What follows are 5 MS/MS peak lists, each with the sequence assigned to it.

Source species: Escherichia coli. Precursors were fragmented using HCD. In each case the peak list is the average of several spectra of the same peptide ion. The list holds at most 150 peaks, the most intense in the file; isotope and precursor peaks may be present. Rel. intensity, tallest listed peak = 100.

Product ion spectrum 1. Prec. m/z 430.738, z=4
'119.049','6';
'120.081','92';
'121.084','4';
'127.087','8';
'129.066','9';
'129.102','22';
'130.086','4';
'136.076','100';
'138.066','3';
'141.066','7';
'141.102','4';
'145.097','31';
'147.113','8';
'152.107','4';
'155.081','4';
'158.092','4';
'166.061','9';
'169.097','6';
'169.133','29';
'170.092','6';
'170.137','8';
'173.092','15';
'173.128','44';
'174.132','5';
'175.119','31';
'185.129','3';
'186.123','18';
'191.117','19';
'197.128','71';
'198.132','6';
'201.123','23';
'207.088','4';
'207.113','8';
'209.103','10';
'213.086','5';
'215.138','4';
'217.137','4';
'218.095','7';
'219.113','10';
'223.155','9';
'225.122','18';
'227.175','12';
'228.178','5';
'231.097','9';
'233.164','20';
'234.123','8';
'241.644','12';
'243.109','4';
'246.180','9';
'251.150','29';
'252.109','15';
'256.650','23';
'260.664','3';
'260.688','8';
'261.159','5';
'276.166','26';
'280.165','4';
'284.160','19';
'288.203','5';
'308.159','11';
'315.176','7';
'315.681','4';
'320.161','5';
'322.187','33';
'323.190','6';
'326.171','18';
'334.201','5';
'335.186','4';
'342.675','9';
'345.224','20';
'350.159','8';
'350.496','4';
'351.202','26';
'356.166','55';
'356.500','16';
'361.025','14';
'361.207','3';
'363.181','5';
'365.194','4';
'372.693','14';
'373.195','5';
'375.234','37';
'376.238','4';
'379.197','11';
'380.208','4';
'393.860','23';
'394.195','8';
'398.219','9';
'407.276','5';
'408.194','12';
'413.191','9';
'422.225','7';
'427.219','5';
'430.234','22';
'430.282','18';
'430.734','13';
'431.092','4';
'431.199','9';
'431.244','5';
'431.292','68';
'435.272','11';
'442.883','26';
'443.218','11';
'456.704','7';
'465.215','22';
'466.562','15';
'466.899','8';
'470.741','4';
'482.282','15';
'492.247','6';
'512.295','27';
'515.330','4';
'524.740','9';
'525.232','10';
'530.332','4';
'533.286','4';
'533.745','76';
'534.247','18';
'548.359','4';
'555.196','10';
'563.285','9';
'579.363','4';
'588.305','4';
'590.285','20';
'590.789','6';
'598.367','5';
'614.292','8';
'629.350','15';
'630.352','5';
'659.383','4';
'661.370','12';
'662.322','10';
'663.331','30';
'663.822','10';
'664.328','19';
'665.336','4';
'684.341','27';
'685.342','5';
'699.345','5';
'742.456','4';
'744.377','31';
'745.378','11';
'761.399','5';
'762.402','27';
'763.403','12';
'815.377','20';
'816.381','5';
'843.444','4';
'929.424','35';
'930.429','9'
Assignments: {"175.119": "y1 +R", "288.203": "y2 +L", "345.224": "y3 +G", "482.282": "y4 +H", "241.644": "y4^2+", "629.350": "y5 +F", "315.176": "y5^2+", "744.377": "y6 +N[Deamidated]", "372.693": "y6^2+", "843.444": "y7 +V", "422.225": "y7^2+", "185.129": "b2 +LA", "322.187": "b3 +H", "435.272": "b4 +I", "548.359": "b5 +L", "158.092": "y1-17", "407.276": "a4", "430.734": "precursor^4+", "120.081": "imm. F", "121.084": "imm. F iso1", "315.681": "y5^2+ iso1", "323.190": "b3 iso1", "373.195": "y6^2+ iso1", "630.352": "y5 iso1", "745.378": "y6 iso1"}
Proposed peptide: LAHILSGANVN[Deamidated]FHGLR
Confidence in the match: 0.99
Molecular formula: C77H122N24O21
Theoretical neutral mass: 1718.9216 Da
Protein match: L-threonine dehydratase biosynthetic IlvA (ilvA, P04968)
Position in protein: 310-325

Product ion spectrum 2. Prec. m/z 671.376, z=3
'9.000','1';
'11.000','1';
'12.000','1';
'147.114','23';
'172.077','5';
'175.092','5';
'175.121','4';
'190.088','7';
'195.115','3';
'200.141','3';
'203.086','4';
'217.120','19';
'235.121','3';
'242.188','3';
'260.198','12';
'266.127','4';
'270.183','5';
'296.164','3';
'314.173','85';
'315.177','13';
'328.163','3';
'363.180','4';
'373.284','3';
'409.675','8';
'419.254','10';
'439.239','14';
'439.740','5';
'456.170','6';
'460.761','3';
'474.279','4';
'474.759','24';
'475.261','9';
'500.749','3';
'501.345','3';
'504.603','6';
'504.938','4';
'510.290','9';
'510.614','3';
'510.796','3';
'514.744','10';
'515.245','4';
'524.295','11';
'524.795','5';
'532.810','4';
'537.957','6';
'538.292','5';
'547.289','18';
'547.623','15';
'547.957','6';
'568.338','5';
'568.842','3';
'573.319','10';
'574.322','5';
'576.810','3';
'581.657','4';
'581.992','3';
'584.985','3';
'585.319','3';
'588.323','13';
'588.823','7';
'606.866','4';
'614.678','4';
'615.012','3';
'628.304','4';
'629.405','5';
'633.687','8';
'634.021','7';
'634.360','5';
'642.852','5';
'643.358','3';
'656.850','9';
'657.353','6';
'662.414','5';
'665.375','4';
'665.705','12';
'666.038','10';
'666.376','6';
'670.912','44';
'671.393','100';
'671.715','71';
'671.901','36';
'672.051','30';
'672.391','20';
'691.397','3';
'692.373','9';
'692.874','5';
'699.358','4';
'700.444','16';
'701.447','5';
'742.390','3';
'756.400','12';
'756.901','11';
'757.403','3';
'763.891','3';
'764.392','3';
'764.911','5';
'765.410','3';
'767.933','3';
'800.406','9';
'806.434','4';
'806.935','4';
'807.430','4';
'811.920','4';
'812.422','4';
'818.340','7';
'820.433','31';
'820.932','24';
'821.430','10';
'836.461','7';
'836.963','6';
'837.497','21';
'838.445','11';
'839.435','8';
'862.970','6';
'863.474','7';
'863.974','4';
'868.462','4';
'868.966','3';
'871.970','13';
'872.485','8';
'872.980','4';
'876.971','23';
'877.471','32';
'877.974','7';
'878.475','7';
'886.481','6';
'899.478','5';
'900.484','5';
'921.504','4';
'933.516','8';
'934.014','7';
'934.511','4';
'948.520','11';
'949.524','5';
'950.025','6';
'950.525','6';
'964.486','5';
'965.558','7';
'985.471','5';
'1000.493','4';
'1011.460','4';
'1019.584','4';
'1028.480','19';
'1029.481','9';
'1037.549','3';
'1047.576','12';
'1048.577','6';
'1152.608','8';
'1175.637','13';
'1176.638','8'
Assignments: {"147.114": "y1 +K", "260.198": "y2 +L", "373.284": "y3 +L", "501.345": "y4 +Q", "629.405": "y5 +Q", "700.444": "y6 +A", "837.497": "y7 +H", "419.254": "y7^2+", "965.558": "y8 +Q", "568.338": "y10^2+ +AV", "767.933": "y13^2+ +RQD", "836.461": "y14^2+ +H", "871.970": "y15^2+ +A", "581.657": "y15^3+", "921.504": "y16^2+ +V", "614.678": "y16^3+", "633.687": "y17^3+ +G", "270.183": "b3 +LGV", "877.471": "b8", "439.239": "b8^2+", "948.520": "b9 +A", "474.759": "b9^2+", "1047.576": "b10 +V", "524.295": "b10^2+", "1175.637": "b11 +Q", "588.323": "b11^2+", "656.850": "b12^2+ +H", "692.373": "b13^2+ +A", "756.400": "b14^2+ +Q", "820.433": "b15^2+ +Q", "876.971": "b16^2+ +L", "933.516": "b17^2+ +L", "862.970": "y15-18^2+", "811.920": "b15-17^2+", "868.462": "b16-17^2+", "242.188": "a3", "1019.584": "a10", "665.375": "precursor-18^3+", "665.705": "precursor-17^3+", "266.127": "int QH", "328.163": "int AQQ", "439.740": "b8^2+ iso1", "475.261": "b9^2+ iso1", "524.795": "b10^2+ iso1", "568.842": "y10^2+ iso1", "581.992": "y15^3+ iso1", "588.823": "b11^2+ iso1", "615.012": "y16^3+ iso1", "634.021": "y17^3+ iso1", "634.360": "y17^3+ iso2", "657.353": "b12^2+ iso1", "666.038": "precursor-17^3+ iso1", "666.376": "precursor-17^3+ iso2", "692.874": "b13^2+ iso1", "701.447": "y6 iso1", "756.901": "b14^2+ iso1", "757.403": "b14^2+ iso2", "812.422": "b15-17^2+ iso1", "820.932": "b15^2+ iso1", "821.430": "b15^2+ iso2", "836.963": "y14^2+ iso1", "863.474": "y15-18^2+ iso1", "863.974": "y15-18^2+ iso2", "868.966": "b16-17^2+ iso1", "872.485": "y15^2+ iso1", "872.980": "y15^2+ iso2", "878.475": "b8 iso1", "934.014": "b17^2+ iso1", "934.511": "b17^2+ iso2", "949.524": "b9 iso1", "1048.577": "b10 iso1", "1176.638": "b11 iso1"}
Proposed peptide: LGVAHRQDAVQHAQQLLK
Confidence in the match: 0.99
Molecular formula: C87H146N30O25
Theoretical neutral mass: 2011.1075 Da
Protein match: HTH-type transcriptional regulator MalT (malT, P06993)
Position in protein: 878-895

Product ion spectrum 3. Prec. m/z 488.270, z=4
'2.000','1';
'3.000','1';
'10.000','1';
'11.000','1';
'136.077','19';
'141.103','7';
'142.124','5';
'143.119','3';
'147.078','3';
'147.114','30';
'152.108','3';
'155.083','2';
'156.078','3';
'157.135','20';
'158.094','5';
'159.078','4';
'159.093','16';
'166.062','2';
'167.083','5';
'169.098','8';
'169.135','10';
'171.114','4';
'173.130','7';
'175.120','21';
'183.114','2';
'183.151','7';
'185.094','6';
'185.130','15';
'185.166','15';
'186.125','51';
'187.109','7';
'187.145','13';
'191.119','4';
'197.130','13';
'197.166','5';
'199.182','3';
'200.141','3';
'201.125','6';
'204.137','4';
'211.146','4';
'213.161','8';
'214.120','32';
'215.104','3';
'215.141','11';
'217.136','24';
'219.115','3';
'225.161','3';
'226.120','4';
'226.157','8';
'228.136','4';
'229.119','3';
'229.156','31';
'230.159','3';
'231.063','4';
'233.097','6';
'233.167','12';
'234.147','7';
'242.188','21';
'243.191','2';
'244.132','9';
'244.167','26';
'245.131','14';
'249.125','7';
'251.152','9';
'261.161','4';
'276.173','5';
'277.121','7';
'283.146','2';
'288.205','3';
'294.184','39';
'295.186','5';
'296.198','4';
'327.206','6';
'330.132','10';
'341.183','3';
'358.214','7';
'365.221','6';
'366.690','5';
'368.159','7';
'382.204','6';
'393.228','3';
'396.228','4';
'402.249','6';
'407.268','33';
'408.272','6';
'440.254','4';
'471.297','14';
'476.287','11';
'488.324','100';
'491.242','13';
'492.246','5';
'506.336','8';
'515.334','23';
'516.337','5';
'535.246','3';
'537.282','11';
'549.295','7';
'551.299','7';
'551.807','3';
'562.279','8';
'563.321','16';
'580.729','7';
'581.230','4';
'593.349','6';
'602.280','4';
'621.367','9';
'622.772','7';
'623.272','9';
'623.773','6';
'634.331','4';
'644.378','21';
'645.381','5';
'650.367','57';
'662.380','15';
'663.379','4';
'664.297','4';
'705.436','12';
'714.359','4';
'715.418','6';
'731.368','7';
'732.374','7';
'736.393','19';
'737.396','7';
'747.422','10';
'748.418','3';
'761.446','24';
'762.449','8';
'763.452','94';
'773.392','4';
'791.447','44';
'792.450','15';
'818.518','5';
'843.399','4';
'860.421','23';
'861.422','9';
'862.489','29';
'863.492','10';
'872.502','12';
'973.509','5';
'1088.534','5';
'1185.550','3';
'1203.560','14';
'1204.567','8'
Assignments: {"147.114": "y1 +K", "294.184": "y2 +F", "407.268": "y3 +L", "204.137": "y3^2+", "506.336": "y4 +V", "621.367": "y5 +D", "736.393": "y6 +D", "242.188": "b2 +LK", "551.299": "b9^2+", "276.173": "y2-18", "488.324": "y4-18", "225.161": "b2-17", "211.146": "b4-17^2+", "714.359": "b12-17^2+", "136.077": "imm. Y", "243.191": "b2 iso1", "295.186": "y2 iso1", "408.272": "y3 iso1", "551.807": "b9^2+ iso1", "737.396": "y6 iso1"}
Proposed peptide: LKPVKDYQEIDDVLFK
Confidence in the match: 0.99
Molecular formula: C91H144N20O27
Theoretical neutral mass: 1949.0510 Da
Protein match: Sugar phosphatase YbiV (ybiV, P75792)
Position in protein: 133-148

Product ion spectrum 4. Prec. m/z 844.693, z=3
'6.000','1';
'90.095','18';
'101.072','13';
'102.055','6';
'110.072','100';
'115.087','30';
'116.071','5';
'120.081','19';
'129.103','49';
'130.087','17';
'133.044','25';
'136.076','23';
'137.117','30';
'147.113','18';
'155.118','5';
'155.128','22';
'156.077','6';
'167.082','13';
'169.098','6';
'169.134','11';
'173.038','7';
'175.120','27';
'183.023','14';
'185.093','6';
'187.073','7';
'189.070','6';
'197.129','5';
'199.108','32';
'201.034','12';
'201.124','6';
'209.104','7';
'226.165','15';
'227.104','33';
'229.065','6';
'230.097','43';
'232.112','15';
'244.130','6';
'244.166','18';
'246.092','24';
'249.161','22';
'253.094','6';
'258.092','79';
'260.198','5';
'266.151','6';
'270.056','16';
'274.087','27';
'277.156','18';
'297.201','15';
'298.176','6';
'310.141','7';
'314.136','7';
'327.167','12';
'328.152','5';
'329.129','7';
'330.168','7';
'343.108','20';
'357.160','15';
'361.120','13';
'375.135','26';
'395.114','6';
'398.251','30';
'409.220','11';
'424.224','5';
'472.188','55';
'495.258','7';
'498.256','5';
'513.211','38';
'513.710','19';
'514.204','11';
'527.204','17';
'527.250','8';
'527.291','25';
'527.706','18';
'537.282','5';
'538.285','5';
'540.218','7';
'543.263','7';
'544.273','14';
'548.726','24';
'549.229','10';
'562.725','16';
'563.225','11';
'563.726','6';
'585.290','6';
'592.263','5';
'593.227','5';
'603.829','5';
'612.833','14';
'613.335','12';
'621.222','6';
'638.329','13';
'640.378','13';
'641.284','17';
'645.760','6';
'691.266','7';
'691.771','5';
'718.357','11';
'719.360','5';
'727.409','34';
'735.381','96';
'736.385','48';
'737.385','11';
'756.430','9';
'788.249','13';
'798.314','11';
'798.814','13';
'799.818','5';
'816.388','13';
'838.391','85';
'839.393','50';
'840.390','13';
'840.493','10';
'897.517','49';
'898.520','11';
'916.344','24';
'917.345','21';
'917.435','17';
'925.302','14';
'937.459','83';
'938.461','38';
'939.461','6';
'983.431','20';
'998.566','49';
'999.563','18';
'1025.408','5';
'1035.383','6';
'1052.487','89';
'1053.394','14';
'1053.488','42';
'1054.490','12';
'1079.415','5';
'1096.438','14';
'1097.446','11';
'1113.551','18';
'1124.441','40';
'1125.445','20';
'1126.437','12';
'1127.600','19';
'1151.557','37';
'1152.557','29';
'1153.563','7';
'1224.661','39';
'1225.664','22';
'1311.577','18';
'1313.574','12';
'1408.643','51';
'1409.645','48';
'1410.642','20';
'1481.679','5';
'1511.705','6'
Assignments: {"175.120": "y1 +R", "409.220": "y3 +SF", "537.282": "y5 +GA", "638.329": "y6 +T", "735.381": "y7 +P", "838.391": "y8 +C", "937.459": "y9 +V", "1052.487": "y10 +D", "1151.557": "y11 +V", "1311.577": "y12 +C[Carbamidomethyl]", "1408.643": "y13 +P", "641.284": "b5", "916.344": "b7 +C[Carbamidomethyl]D", "1053.394": "b8 +H", "527.204": "b8^2+", "1124.441": "b9 +A", "562.725": "b9^2+", "691.266": "b11^2+ +PC[Carbamidomethyl]", "798.314": "b13^2+ +VD", "718.357": "y7-17", "199.108": "b2-17", "1035.383": "b8-18", "1025.408": "a8", "1096.438": "a9", "327.167": "int PTGA", "329.129": "int APC[Carbamidomethyl]", "357.160": "int PC[Carbamidomethyl]V", "375.135": "int C[Carbamidomethyl]VD", "472.188": "int PC[Carbamidomethyl]VD", "101.072": "imm. Q", "110.072": "imm. H", "120.081": "imm. F", "133.044": "imm. C(cam)", "527.706": "b8^2+ iso1", "563.225": "b9^2+ iso1", "563.726": "b9^2+ iso2", "691.771": "b11^2+ iso1", "719.360": "y7-17 iso1", "736.385": "y7 iso1", "737.385": "y7 iso2", "798.814": "b13^2+ iso1", "839.393": "y8 iso1", "840.390": "y8 iso2", "917.345": "b7 iso1", "938.461": "y9 iso1", "939.461": "y9 iso2", "1053.488": "y10 iso1", "1054.490": "y10 iso2", "1097.446": "a9 iso1", "1125.445": "b9 iso1", "1126.437": "b9 iso2", "1152.557": "y11 iso1", "1153.563": "y11 iso2", "1409.645": "y13 iso1", "1410.642": "y13 iso2"}
Proposed peptide: KSC[Carbamidomethyl]QHC[Carbamidomethyl]DHAPC[Carbamidomethyl]VDVCPTGASFR
Confidence in the match: 0.99
Molecular formula: C102H158N34O34S4
Theoretical neutral mass: 2531.0563 Da
Protein match: Protein NrfC (nrfC, P0AAK7)
Position in protein: 90-111

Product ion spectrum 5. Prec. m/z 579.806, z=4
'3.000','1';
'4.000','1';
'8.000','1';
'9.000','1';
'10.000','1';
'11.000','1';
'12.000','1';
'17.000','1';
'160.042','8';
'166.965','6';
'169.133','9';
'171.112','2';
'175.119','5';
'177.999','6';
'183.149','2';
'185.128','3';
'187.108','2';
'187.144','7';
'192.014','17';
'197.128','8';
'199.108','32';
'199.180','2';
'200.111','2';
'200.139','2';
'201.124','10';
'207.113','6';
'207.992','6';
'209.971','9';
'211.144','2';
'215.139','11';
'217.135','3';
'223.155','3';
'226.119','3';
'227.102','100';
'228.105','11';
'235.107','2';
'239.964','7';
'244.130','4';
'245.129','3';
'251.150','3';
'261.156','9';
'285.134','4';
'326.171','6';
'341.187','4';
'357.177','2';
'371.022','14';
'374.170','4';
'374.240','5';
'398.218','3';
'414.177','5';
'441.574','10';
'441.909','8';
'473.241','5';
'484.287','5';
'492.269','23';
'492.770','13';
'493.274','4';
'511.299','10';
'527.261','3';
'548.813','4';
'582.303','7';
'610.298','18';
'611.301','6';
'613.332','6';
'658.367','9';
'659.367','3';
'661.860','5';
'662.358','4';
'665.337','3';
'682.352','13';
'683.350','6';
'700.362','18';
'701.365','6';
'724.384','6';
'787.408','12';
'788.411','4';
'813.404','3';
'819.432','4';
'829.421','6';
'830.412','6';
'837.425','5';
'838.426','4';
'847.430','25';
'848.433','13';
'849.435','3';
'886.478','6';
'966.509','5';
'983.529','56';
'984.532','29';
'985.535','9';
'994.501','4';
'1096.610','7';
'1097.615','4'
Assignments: {"261.156": "y2 +NK", "374.240": "y3 +I", "511.299": "y4 +H", "658.367": "y5 +F", "787.408": "y6 +E", "886.478": "y7 +V", "983.529": "y8 +P", "492.269": "y8^2+", "1096.610": "y9 +I", "548.813": "y9^2+", "661.860": "y11^2+ +PE", "441.574": "y11^3+", "484.287": "b4", "613.332": "b5 +E", "700.362": "b6 +S", "847.430": "b7 +F", "994.501": "b8 +F", "244.130": "y2-17", "966.509": "y8-17", "682.352": "b6-18", "829.421": "b7-18", "830.412": "b7-17", "819.432": "a7", "326.171": "int PVE", "357.177": "int NLE", "374.170": "int FPE", "398.218": "int FHI", "414.177": "int EFH", "473.241": "int PVEF", "527.261": "int EFHI", "610.298": "int PVEFH", "441.909": "y11^3+ iso1", "492.770": "y8^2+ iso1", "493.274": "y8^2+ iso2", "611.301": "int PVEFH iso1", "659.367": "y5 iso1", "662.358": "y11^2+ iso1", "683.350": "b6-18 iso1", "701.365": "b6 iso1", "788.411": "y6 iso1", "848.433": "b7 iso1", "849.435": "b7 iso2", "984.532": "y8 iso1", "985.535": "y8 iso2", "1097.615": "y9 iso1"}
Proposed peptide: KQNLESFFPEIPVEFHINK
Confidence in the match: 0.99
Molecular formula: C109H162N26O30
Theoretical neutral mass: 2315.1950 Da
Protein match: 5-hydroxyisourate hydrolase (hiuH, P76341)
Position in protein: 97-115